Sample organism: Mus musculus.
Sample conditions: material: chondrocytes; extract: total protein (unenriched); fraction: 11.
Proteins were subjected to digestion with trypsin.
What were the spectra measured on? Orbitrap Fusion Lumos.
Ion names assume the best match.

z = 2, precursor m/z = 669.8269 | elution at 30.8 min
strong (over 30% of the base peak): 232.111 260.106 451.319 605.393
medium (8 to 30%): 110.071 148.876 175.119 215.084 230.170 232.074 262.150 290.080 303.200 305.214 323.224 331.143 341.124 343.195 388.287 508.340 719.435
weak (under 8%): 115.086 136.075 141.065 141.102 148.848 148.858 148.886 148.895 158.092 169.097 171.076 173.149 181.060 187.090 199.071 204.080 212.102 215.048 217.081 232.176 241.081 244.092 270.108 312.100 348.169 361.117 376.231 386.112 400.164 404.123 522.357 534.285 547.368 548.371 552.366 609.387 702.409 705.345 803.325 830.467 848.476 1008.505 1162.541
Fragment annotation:
| m/z | ion |
|---|---|
| 451.319 | y1 |
| 508.340 | y2 |
| 605.393 | y3 |
| 719.435 | y4 |
| 848.476 | y5 |
| 1008.505 | y6 |
| 260.106 | b2 |
| 331.143 | b3 |
| 702.409 | y4-NH3 |
| 830.467 | y5-H2O |
| 232.111 | a2 |
| 204.080 | int(AC[Carbamidomethyl]-CO) |
| 212.102 | int(NP) |
| 232.074 | int(AC[Carbamidomethyl]) |
| 244.092 | int(EN) |
| 290.080 | int(C[Carbamidomethyl]E) |
| 361.117 | int(AC[Carbamidomethyl]E) |
| 386.112 | int(C[Carbamidomethyl]EN-H2O) |
| 404.123 | int(C[Carbamidomethyl]EN) |
| 305.214 | cleaved tag |
Matches: {"C[Carbamidomethyl]VAC[Carbamidomethyl]ENPGK[TMTpro]": "99%"}
Mods: carbamidomethylation on C1, carbamidomethylation on C4 and a TMTpro tag on K9 | Theoretical neutral mass: 1337.6392 Da | Explained intensity: 59% | Cleavages seen: 7 of 8 | Source protein: E3 SUMO-protein ligase RanBP2 (Ranbp2, Q9ERU9) | Protein positions: 1489-1497 | Precursor neutral mass: 1337.639 Da | Order not fixed by the main ion series: C1-V2